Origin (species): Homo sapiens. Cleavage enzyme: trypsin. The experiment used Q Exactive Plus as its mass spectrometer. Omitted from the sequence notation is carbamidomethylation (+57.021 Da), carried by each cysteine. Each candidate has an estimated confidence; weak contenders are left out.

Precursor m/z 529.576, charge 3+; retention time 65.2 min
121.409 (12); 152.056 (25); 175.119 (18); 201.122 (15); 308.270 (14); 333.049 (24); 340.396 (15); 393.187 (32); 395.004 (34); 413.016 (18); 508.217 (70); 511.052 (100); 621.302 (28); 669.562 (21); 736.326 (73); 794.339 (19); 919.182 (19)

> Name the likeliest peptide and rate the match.
TVQS(ph)LEIDLDSMR [0.95]

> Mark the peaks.
| m/z | ion |
|---|---|
| 175.12 | y1 +R |
| 393.19 | y3 +SM |
| 508.22 | y4 +D |
| 621.30 | y5 +L |
| 736.33 | y6 +D |
| 201.12 | b2 +TV |